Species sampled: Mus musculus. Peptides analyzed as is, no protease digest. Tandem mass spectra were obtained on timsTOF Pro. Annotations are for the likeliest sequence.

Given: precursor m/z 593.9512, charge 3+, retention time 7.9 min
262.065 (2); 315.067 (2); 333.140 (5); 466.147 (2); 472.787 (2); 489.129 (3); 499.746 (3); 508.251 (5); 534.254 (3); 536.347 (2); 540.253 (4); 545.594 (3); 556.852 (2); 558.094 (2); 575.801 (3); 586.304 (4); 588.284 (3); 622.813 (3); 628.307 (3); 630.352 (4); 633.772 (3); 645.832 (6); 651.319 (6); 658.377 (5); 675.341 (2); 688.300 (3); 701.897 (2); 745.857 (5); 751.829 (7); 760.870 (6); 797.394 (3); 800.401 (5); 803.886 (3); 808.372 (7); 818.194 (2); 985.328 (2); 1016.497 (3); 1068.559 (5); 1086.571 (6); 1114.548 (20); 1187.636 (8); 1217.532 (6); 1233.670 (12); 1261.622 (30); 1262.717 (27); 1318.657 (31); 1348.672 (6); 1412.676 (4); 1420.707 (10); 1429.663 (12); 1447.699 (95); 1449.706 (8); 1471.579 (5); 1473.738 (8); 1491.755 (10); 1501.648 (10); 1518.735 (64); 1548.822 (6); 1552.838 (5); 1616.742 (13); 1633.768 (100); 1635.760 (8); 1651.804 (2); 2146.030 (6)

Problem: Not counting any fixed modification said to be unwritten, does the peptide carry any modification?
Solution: None to report.

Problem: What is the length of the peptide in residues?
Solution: Peptide length = 15 residues.

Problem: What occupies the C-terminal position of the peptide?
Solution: Q = glutamine.

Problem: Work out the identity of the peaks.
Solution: 333.14 [y3+], 658.38 [b5+], 508.25 [b8++], 1261.62 [b10+], 1318.66 [b11+], 1447.70 [b12+], 1518.74 [b13+], 1633.77 [b14+], 499.75 [b8-NH3++], 622.81 [b10-NH3++], 651.32 [b11-NH3++], 1616.74 [b14-NH3+], 808.37 [b14-H2O++]

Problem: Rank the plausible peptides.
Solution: NMKRKQNDVFGEADQ - 0.95

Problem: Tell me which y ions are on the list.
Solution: y3.